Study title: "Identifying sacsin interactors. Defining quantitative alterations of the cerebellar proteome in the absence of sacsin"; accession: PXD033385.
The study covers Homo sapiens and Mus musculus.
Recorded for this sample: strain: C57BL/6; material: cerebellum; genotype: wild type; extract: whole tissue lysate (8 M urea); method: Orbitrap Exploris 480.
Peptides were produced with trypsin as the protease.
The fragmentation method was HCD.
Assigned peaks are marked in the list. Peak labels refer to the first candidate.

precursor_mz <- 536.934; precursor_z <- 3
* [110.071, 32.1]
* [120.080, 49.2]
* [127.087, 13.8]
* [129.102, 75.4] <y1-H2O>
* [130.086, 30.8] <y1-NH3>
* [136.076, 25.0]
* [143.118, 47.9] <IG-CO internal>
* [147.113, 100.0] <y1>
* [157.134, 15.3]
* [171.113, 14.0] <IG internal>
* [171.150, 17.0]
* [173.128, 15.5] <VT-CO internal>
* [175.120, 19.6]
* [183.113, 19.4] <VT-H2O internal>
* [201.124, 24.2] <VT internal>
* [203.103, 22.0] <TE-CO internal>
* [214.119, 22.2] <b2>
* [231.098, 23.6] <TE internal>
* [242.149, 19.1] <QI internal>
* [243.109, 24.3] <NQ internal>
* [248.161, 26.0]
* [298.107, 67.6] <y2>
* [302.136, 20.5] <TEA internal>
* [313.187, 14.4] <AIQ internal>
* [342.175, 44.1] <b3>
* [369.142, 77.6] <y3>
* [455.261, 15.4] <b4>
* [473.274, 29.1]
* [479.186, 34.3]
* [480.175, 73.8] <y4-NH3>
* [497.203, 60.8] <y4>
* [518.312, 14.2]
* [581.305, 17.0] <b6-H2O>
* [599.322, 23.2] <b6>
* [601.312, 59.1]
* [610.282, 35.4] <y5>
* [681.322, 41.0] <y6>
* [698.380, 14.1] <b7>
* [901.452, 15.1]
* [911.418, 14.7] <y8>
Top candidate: VNQIGSVTEAIQAC[+47.9847]K
Estimated probability: 0.90
Runners-up: none
Mods: trioxidation on C14
Chemical formula: C65H113N19O26S
Calculated monoisotopic mass: 1607.7825 Da
Intensity explained: 73%
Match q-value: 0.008